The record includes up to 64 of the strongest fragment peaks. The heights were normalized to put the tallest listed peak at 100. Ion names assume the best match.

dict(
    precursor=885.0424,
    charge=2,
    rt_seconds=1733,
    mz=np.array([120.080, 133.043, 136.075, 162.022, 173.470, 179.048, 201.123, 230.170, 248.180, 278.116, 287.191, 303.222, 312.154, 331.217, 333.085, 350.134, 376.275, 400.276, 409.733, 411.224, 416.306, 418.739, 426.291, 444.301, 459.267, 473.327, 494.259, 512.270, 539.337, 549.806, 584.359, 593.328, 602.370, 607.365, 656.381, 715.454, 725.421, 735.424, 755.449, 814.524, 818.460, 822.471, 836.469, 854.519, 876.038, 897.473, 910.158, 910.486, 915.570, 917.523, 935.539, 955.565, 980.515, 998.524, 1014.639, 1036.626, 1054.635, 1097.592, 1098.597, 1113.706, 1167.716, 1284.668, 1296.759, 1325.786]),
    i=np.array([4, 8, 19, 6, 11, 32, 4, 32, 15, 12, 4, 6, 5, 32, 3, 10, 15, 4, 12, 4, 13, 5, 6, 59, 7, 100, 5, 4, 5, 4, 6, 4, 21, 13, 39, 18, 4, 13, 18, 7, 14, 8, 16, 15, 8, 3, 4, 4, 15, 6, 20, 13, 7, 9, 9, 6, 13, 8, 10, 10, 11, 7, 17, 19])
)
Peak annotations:
* 473.33 = y2
* 444.30 = b2
* 656.38 = b4
* 331.22 = b1
* 230.17 = cleaved tag
* 602.37 = y3
* 1325.79 = y10
* 755.45 = b5
* 715.45 = y4
* 1296.76 = b10
* 854.52 = b6
* 915.57 = y6
* 376.28 = y1
* 416.31 = a2
* 955.57 = b7
* 1054.64 = b8
* 1167.72 = b9
* 1113.71 = y8
* 1014.64 = y7
* 876.04 = parent-H2O++
* 814.52 = y5
* 584.36 = y3-H2O
* 426.29 = b2-H2O
* 303.22 = a1
* 1036.63 = b8-H2O
* 312.15 = int. PDV
* 201.12 = int. VT
* 512.27 = int. PDVVT
* 411.22 = int. PDVV
Peptide call: [+229.1629]-TLPDVVTVIEPK[+229.1629], very strong, 99%
Formula: C76[13C]8H143N15[15N]2O23 | Theoretical neutral mass: 1768.0752 Da | Precursor error: -2.8 ppm | Matched intensity: 62% | Cleavages seen: 10 of 11 | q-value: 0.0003 | From protein: 40S ribosomal protein S3 (CTHT_0026360, G0S6I7) | Residues: 206-217 | Species: Chaetomium thermophilum | Observed mass: 1768.070 Da | Order not fixed by the main ion series: P3-D4

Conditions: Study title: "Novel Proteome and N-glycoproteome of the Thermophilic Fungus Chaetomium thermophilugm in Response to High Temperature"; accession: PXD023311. Sampled organism(s): Thermochaetoides thermophila. Experimental condition: strain: CGMCC 3.17990; material: mycelium; medium: CCM medium; time: 3 days growth; temperature: 30, 50 and 55 °C mixed in one TMT set; fraction: 6. The digestion used trypsin. Fragmentation was carried out by HCD, with Q Exactive Plus as the instrument.